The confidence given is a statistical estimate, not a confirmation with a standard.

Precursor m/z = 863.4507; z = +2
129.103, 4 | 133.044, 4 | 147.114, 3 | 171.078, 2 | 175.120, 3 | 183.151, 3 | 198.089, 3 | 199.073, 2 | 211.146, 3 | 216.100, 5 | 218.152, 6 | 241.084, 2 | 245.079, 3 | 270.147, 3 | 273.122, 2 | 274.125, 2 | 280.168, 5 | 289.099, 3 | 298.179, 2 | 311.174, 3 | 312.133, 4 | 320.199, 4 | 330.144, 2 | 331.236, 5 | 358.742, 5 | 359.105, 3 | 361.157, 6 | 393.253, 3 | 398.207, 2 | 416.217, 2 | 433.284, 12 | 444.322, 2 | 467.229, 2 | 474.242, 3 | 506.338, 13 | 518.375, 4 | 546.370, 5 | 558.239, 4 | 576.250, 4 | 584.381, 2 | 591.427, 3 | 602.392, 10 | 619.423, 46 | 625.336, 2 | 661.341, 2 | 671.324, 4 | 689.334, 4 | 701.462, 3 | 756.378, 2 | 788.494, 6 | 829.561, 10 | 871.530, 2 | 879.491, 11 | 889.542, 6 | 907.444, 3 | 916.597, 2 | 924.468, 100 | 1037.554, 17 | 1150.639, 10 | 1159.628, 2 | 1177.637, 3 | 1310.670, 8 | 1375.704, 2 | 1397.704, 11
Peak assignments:
y1: 175.120
y5: 625.336
y6: 756.378
y8: 924.468
y9: 1037.554
y10: 1150.639
y11: 1310.670
y12: 1397.704
b4: 416.217
b5: 576.250
b6: 689.334
y8-17: 907.444
b3-18: 311.174
b4-18: 398.207
b5-18: 558.239
b6-18: 671.324
a6: 661.341
internal IP-28: 183.151
internal SQ-18: 198.089
internal IP: 211.146
internal SQ: 216.100
internal C(cam)L: 274.125
internal SC(cam)L: 361.157
internal SC(cam)LI: 474.242
imm C(cam): 133.044
Assignment: LSQSC(cam)LIPAMSSYLR
Certainty: 90%
Modifications: carbamidomethylation on C5
Molecular formula: C74H124N20O23S2
Precursor error: +16.1 ppm
Explained intensity: 50%
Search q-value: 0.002
Measured neutral mass: 1724.887 Da
Peptide ends: one end was not made by the enzyme
Stretches of unproven order: L1-Q3, P8-A9, S11-L14

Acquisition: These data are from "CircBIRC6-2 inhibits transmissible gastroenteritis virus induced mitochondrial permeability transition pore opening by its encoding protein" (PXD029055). The sample was obtained from Sus scrofa domesticus. Sample conditions: strain: IPEC-J2; material: cells; genotype: overexpression of Flag-BIRC6-236aa; treatment: TGEV infection; dose: 1 MOI; time: 12 h after infection. The sample was digested using trypsin. The instrument was Orbitrap Fusion Lumos, and the fragmentation method was HCD.